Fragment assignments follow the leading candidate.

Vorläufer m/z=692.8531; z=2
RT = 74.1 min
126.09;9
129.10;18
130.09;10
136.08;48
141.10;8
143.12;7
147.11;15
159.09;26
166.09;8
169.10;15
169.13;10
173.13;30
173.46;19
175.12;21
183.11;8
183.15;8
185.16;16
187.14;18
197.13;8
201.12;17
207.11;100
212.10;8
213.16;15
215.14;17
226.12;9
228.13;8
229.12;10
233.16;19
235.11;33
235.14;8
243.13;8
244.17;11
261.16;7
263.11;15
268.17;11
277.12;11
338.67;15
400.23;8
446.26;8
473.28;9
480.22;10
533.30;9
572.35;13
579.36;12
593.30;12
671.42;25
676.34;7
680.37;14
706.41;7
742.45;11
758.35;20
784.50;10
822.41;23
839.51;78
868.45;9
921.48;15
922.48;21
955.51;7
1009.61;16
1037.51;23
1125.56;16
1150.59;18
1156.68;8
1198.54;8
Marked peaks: y_1-H2O at 129.10, y_1-NH3 at 130.09, y_1 at 147.11, a_2 at 207.11, b_2 at 235.11, y_4 at 446.26, y_6 at 706.41, y_8 at 922.48, y_9 at 1037.51, y_10 at 1150.59
Peptide: SFLDTDLFAEVK, 0.99
Formula: C64H97N13O21 | Calculated mass: 1383.6922 Da | Precursor error: -0.4 ppm | Intensity explained: 24% | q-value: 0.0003

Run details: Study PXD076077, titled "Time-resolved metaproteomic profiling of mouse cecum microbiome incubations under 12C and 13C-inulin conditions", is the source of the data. Digested with trypsin. Fragment spectra were generated by HCD and measured on Orbitrap Fusion.